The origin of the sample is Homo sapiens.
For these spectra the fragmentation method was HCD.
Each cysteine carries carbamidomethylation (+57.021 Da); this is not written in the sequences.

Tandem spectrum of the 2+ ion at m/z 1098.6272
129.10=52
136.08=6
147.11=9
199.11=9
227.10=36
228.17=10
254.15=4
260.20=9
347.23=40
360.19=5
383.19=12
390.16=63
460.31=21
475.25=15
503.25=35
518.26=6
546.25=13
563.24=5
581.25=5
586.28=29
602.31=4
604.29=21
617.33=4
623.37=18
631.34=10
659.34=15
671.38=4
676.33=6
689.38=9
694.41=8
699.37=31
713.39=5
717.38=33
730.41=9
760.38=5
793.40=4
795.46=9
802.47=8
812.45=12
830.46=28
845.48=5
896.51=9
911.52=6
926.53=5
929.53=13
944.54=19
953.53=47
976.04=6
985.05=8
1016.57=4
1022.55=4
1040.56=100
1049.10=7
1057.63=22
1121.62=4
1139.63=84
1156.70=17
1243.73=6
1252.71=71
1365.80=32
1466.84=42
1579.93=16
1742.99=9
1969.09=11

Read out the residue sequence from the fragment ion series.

The precursor appears at m/z 1098.6272 with charge 2+; its neutral mass is 2195.240 Da.

The y series goes from the C-terminus, and its starting value is water plus a proton (19.018):
y1 147.11: +128.09 = K
y2 260.20: +113.09 = L/I
y3 347.23: +87.03 = S
y4 460.31: +113.08 = L/I
y5 623.37: +163.06 = Y
y6 694.41: +71.04 = A
y7 795.46: +101.05 = T
y8 896.51: +101.05 = T
y9 953.53: +57.02 = G
y10 1040.56: +87.03 = S
y11 1139.63: +99.07 = V
y12 1252.71: +113.08 = L/I
y13 1365.80: +113.09 = L/I
y14 1466.84: +101.04 = T
y15 1579.93: +113.09 = L/I
y16 1742.99: +163.06 = Y
y18 1969.09: +226.10 = possibly E + P
From the last y ion to the whole peptide (MH+): 227.16 = possibly A + R, or K + V

b series, N-terminal end first, starting from the mass of a proton (1.007):
b2 228.17: +227.16 = possibly K + V
b 617.33: +389.16 = an unassigned stretch
b 730.41: +113.08 = L/I
b 944.54: +214.13 = possibly L/I + T
b 1057.63: +113.09 = L/I
b 1156.70: +99.07 = V
b 1243.73: +87.03 = S

The steps fix [gap 227.16][gap 226.10]YLTLLVSGTTAYLSLK, where a mass stands for residues that they leave open. L stands for leucine or isoleucine, which have the same mass.

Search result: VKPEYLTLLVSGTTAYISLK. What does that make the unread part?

227.16: VK, 227.163 by calculation
226.10: PE, 226.095 by calculation
Whole peptide: calculated 2195.245 Da, measured 2195.240.

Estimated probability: 99%
Fragment ions: y1-18 = 129.10; imm Y = 136.08; y1 = 147.11; internal-PE-28 = 199.11; internal-PE = 227.10; b2 = 228.17; y2 = 260.20; y3 = 347.23; internal-PEY = 390.16; y4 = 460.31; internal-PEYL = 503.25; internal-KPEY = 518.26; internal-PEYLT = 604.29; b5 = 617.33; y5 = 623.37; y6 = 694.41; b6-17 = 713.39; internal-PEYLTL = 717.38; b6 = 730.41; y7 = 795.46; y8 = 896.51; b8-18 = 926.53; b8 = 944.54; y9 = 953.53; y18-18^2 = 976.04; y18^2 = 985.05; b19-18^2 = 1016.57; y10-18 = 1022.55; y10 = 1040.56; y19^2 = 1049.10; b9 = 1057.63; y11-18 = 1121.62; y11 = 1139.63; b10 = 1156.70; b11 = 1243.73; y12 = 1252.71; y13 = 1365.80; y14 = 1466.84; y15 = 1579.93; y16 = 1742.99; y18 = 1969.09